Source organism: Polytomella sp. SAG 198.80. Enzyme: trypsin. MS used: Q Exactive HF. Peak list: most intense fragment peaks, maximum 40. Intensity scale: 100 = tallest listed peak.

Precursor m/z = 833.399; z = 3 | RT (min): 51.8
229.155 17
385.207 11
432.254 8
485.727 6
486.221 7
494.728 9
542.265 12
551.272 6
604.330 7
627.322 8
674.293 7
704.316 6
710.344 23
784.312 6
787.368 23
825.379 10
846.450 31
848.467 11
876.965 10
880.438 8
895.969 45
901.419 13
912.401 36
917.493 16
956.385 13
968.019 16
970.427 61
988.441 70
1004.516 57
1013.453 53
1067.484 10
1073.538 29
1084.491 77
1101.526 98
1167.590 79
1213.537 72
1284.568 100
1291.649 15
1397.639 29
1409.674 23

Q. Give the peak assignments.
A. y3 (432.254), b8-H2O++ (485.727), b8-NH3++ (486.221), b8++ (494.728), b9-H2O++ (542.265), b9++ (551.272), b5 (674.293), y5 (710.344), b6 (787.368), y6 (825.379), b7 (901.419), y7 (912.401), b8-H2O (970.427), b8 (988.441), y8 (1013.453), y9-NH3 (1067.484), a9 (1073.538), y9 (1084.491), b9 (1101.526), y10 (1213.537), y11 (1284.568), y12 (1397.639)

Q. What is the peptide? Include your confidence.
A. ERC(cam)DLLNSIIAEATSDYDREK 0.99
Apparently also in the isolation window: AAIELYSALESAVEAK/2 at m/z 832.94, with b4 (385.207), y6 (604.330), y8 (846.450), y9 (917.493), y11 (1167.590)